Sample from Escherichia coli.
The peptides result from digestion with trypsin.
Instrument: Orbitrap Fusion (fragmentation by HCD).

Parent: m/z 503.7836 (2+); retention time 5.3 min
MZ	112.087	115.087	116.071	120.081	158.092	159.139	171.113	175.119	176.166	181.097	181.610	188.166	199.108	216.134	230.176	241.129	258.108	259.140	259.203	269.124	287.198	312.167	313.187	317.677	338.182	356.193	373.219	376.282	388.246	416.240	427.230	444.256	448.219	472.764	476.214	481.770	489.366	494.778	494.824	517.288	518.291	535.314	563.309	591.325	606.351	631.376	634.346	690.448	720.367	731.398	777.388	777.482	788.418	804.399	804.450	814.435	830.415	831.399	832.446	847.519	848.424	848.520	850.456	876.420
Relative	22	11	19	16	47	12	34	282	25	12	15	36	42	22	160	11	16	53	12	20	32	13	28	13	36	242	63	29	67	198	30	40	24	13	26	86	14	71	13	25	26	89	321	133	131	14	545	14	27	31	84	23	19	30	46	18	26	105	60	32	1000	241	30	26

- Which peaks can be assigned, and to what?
  - y1, 175.12
- y3, 373.22
- y4, 444.26
- y5, 591.33
- y6, 720.37
- b2, 416.24
- b3, 563.31
- b4, 634.35
- b5, 731.40
- b6, 832.45
- y1-NH3, 158.09
- y2-NH3, 259.14
- y3-NH3, 356.19
- y4-NH3, 427.23
- b6-H2O, 814.44
- a2, 388.25
- a3, 535.31
- a4, 606.35
- a6, 804.45
- p-H2O^2, 494.78
- internal-PT-CO, 171.11
- internal-PT-H2O, 181.10
- internal-PT, 199.11
- imm(R-NH3), 112.09
- imm(F), 120.08

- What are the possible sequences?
  [TMT6plex]-GEFAPTR
Reliability: high, 99%

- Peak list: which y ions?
  y1, y3, y4, y5 and y6.